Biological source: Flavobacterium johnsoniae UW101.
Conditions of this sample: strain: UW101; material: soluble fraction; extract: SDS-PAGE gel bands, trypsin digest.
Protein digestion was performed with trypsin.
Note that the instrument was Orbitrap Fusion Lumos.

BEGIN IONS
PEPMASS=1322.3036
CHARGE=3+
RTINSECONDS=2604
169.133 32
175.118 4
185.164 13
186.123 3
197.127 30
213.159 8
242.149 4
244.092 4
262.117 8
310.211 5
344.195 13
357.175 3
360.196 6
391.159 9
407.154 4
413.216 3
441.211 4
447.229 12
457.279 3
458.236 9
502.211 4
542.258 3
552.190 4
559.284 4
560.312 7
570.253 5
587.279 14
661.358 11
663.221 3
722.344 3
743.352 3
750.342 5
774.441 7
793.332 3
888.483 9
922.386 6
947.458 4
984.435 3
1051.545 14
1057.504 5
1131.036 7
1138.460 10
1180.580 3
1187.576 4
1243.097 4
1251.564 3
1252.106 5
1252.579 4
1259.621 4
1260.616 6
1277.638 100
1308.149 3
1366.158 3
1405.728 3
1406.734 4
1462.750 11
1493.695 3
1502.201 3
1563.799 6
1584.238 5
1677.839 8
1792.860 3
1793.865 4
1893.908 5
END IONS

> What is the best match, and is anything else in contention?
LVPVFNEYGDTDIQIFGYTDNTGKPEYNLTLSGQR
Reliability: 0.99

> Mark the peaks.
y11 (1277.64) | internal-VP-CO (169.13) | internal-VP (197.13) | internal-PVFNE (587.28) | y9 (1051.55) | internal-PVF (344.20) | a2 (185.16) | y4 (447.23) | y13 (1462.75) | y6 (661.36) | internal-FNE (391.16) | y8 (888.48) | internal-PVFN (458.24) | y15 (1677.84) | internal-FN (262.12) | b2 (213.16) | y20 2+ (1131.04) | y5 (560.31) | y7 (774.44) | y14 (1563.80) | y3 (360.20) | y11-NH3 (1260.62) | y19 2+ (1057.50) | internal-PVFNEY (750.34) | b3 (310.21) | y17 (1893.91) | y17 2+ (947.46) | y1 (175.12) | y12 M+1 (1406.73) | internal-IQ (242.15) | internal-NE (244.09) | y11-H2O (1259.62) | internal-NEY (407.15) | y22-NH3 2+ (1243.10) | y16 M+1 (1793.87) | y21 2+ (1187.58) | y23 2+ (1308.15) | y12 (1405.73) | y10 (1180.58) | y27-NH3 2+ (1493.70) | internal-DIQ (357.18) | y27 2+ (1502.20) | y16 (1792.86) | internal-GK (186.12)